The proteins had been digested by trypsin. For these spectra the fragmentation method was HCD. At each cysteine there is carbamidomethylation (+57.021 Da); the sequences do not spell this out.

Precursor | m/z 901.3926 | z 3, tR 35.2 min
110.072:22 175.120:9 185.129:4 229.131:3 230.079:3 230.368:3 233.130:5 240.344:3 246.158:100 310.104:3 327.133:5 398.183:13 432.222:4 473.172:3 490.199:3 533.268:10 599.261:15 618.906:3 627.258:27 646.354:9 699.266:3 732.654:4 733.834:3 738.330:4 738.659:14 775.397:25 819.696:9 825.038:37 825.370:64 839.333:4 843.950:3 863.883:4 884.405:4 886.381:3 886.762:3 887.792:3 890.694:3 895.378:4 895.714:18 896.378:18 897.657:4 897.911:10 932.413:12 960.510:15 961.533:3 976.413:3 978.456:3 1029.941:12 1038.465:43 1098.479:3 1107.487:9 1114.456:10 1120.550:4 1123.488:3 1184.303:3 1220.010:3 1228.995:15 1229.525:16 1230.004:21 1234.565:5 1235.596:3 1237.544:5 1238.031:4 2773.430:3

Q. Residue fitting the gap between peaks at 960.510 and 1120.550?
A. Difference 160.040, in line with cysteine (C) with carbamidomethylation (residue mass 160.031).

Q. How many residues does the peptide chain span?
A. A total of 23 residues.

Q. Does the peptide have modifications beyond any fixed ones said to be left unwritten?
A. No modifications to list.

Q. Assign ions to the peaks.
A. y1 +R = 175.120; y2 +A = 246.158; y4 +AD = 432.222; y5 +T = 533.268; y6 +L = 646.354; y7 +E = 775.397; y9 +GK = 960.510; y10 +C = 1120.550; y11 +N = 1234.565; y15^2 = 863.883; y16^2 +H = 932.413; y18^2 +PD = 1038.465; y21^3 +PYH = 825.038; b2 +ND = 230.079; b3 +P = 327.133; b4 +Y = 490.199; b5 +H = 627.258; b7 +PD = 839.333; b11^2 = 699.266; b21^2 = 1228.995; y2-NH3 = 229.131; y18-NH3^2 = 1029.941; y19-NH3^2 = 1098.479; b3-NH3 = 310.104; b4-NH3 = 473.172; b21-H2O^2 = 1220.010; a5 = 599.261; parent-H2O^3 = 895.378; parent-NH3^3 = 895.714; int(PYH) = 398.183; immonium H = 110.072; y21^3+i = 825.370

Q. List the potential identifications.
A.
#1 NDPYHPDHFNCANCGKELTADAR	99%